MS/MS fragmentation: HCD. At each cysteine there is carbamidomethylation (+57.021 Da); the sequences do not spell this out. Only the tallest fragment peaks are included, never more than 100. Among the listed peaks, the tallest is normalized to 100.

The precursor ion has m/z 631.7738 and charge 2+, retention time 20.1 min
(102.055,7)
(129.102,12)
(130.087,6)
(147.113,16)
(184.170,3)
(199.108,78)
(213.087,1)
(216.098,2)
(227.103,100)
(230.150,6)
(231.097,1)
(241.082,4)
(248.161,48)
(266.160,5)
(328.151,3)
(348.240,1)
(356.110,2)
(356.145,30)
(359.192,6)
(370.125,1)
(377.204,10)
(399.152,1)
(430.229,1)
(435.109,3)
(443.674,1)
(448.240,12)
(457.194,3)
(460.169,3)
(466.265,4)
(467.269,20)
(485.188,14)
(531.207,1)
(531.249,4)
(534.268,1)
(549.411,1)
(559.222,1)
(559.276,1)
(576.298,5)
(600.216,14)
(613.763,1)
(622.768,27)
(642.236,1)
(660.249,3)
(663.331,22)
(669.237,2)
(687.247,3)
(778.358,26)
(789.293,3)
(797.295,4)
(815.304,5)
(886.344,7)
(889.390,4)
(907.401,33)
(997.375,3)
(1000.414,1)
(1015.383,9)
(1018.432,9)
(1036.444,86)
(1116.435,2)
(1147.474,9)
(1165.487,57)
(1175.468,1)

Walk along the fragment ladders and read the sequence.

The neutral mass is 1261.533 Da for the 2+ precursor at m/z 631.7738.

From a start of water plus a proton (19.018), the y ions read from the C-terminal end:
y1 147.113: +128.095 = K
y2 248.161: +101.048 = T
y3 377.204: +129.043 = E
y4 448.240: +71.036 = A
y5 576.298: +128.058 = Q
y6 663.331: +87.033 = S
y7 778.358: +115.027 = D
y8 907.401: +129.043 = E
y9 1036.444: +129.043 = E
y10 1165.487: +129.043 = E
Gap from the last y ion to MH+: 97.05 = P

Series: b; read from: N-terminus; start: a proton (1.007):
b2 227.103: +226.096 = a gap (could be E + P, in either order)
b3 356.145: +129.042 = E
b4 485.188: +129.043 = E
b5 600.216: +115.028 = D
b6 687.247: +87.031 = S
b7 815.304: +128.057 = Q
b8 886.344: +71.040 = A
b9 1015.383: +129.039 = E
b10 1116.435: +101.052 = T
Remaining mass between the last b ion and MH+ - H2O: 128.09 = K

The peptide matched here is PEEEDSQAETK; its mass is calculated as 1261.531 Da.

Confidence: 99%
Identified fragments: 147.11 is y1; 248.16 is y2; 377.20 is y3; 448.24 is y4; 576.30 is y5; 663.33 is y6; 778.36 is y7; 907.40 is y8; 1036.44 is y9; 1165.49 is y10; 227.10 is b2; 356.15 is b3; 485.19 is b4; 600.22 is b5; 687.25 is b6; 815.30 is b7; 886.34 is b8; 1015.38 is b9; 1116.44 is b10; 129.10 is y1-H2O; 130.09 is y1-NH3; 230.15 is y2-H2O; 359.19 is y3-H2O; 430.23 is y4-H2O; 559.28 is y5-NH3; 889.39 is y8-H2O; 1018.43 is y9-H2O; 1147.47 is y10-H2O; 669.24 is b6-H2O; 797.30 is b7-H2O; 997.38 is b9-H2O; 199.11 is a2; 328.15 is a3; 457.19 is a4; 622.77 is p-H2O^2; 213.09 is internal-ET-H2O; 216.10 is internal-SQ; 231.10 is internal-ET; 460.17 is internal-EDSQ; 102.06 is Imm-E